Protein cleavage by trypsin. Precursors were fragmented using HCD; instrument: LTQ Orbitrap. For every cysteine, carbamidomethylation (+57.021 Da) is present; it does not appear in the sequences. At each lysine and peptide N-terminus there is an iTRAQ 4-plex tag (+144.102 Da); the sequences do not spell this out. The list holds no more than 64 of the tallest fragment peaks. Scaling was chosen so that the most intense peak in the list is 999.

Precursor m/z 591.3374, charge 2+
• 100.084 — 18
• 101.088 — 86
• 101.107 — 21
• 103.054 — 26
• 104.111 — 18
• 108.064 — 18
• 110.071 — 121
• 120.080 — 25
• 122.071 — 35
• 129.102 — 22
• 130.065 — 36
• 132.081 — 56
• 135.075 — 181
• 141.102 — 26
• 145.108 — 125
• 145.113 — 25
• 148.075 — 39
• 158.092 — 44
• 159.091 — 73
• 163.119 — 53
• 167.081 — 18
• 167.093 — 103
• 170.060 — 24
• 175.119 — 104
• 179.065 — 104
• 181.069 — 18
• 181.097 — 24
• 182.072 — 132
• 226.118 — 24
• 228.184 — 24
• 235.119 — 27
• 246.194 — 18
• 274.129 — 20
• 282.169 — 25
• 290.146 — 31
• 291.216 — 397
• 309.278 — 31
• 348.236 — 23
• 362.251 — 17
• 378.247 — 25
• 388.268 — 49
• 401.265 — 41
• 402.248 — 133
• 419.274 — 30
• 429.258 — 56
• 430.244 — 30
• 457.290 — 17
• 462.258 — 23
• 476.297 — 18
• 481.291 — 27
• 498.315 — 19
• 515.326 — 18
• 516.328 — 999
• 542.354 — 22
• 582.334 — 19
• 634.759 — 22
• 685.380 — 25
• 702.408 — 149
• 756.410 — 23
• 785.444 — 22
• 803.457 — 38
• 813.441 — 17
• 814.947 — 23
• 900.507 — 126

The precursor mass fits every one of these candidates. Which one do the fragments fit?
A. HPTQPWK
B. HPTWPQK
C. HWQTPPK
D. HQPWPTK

Candidate B.

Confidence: 0.99
Labelled peaks:
Imm-H	110.07
intact tag	145.11
Imm-W	159.09
PQ internal	226.12
b1	282.17
y1	291.22
y2-H2O	401.27
y2-NH3	402.25
y2	419.27
b3-H2O	462.26
y3-H2O	498.32
y3	516.33
prec-H2O 2+	582.33
y4-NH3	685.38
y4	702.41
y5-H2O	785.44
y5	803.46
y6	900.51